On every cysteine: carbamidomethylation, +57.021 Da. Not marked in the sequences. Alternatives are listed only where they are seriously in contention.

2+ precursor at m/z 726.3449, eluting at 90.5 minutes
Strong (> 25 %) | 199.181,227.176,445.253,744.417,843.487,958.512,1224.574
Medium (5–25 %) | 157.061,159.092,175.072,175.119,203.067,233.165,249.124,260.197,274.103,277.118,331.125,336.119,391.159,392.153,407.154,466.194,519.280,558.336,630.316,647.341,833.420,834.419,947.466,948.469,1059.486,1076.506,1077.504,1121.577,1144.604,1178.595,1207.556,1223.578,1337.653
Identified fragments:
* 159.092 = W immonium
* 175.072 = a2
* 175.119 = y1
* 203.067 = b2
* 274.103 = b3
* 331.125 = b4
* 336.119 = int(GYD)
* 407.154 = int(DAGY)
* 445.253 = y4
* 558.336 = y5
* 744.417 = y6
* 843.487 = y7
* 958.512 = y8
* 1121.577 = y9
* 1178.595 = y10
Call: SDAGYDVWLGNVR (90%)
Modified residues: none; Molecular formula: C64H94N18O21; Theoretical neutral mass: 1450.6841 Da; Precursor error: -6.1 ppm; Share of listed intensity explained: 41%; Bond coverage: 9 of 12; Order not shown by the fragments: S1-D2, G10-V12

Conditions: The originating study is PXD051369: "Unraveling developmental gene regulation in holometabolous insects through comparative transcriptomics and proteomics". Taxonomy: Bombyx mori. The sample: material: whole animal; time: egg, freshly laid (white); stage: egg. Enzymatic digestion was performed using trypsin. Run on Orbitrap Exploris 480, fragmented with HCD.